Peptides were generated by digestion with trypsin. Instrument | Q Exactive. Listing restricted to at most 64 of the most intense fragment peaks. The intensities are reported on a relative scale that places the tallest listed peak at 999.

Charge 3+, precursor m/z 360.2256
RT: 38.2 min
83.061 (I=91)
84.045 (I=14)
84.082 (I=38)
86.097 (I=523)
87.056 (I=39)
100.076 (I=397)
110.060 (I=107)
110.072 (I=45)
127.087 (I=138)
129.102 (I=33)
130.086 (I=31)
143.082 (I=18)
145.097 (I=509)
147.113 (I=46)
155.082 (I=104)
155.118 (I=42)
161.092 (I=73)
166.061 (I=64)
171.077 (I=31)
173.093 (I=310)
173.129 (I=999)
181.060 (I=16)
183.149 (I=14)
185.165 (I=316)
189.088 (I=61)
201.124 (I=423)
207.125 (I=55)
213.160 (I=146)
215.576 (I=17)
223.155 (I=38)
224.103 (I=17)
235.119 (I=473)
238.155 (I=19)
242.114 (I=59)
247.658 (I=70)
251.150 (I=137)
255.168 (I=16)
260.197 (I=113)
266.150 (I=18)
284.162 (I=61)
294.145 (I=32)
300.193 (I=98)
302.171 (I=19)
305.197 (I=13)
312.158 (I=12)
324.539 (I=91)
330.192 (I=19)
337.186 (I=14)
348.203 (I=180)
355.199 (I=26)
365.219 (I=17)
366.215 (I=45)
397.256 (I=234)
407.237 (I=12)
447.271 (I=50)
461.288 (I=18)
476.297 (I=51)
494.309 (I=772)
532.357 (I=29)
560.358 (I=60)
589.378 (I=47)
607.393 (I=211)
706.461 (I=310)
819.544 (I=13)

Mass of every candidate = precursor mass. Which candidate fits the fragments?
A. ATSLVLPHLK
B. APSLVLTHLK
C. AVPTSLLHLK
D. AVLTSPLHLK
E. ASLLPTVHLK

Answer: A
Matched ions (b and y): 9 for A, 3 for B, 3 for C, 4 for D and 3 for E.

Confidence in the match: 99%
Ions assigned: {"147.113": "y1", "260.197": "y2", "397.256": "y3", "494.309": "y4", "247.658": "y4++", "607.393": "y5", "706.461": "y6", "819.544": "y7", "173.093": "b2", "129.102": "y1-H2O", "130.086": "y1-NH3", "476.297": "y4-H2O", "155.082": "b2-H2O", "242.114": "b3-H2O", "355.199": "b4-H2O", "145.097": "a2", "161.092": "TS-CO internal", "171.077": "TS-H2O internal", "173.129": "SL-CO internal", "185.165": "LV-CO internal", "189.088": "TS internal", "201.124": "SL internal", "207.125": "PH-CO internal", "213.160": "LV internal", "223.155": "HL-CO internal", "235.119": "PH internal", "251.150": "HL internal", "284.162": "TSL-H2O internal", "300.193": "SLV internal", "302.171": "TSL internal", "348.203": "LPH internal", "447.271": "VLPH internal", "461.288": "LPHL internal", "84.082": "imm. K-NH3", "86.097": "imm. L/I", "110.072": "imm. H"}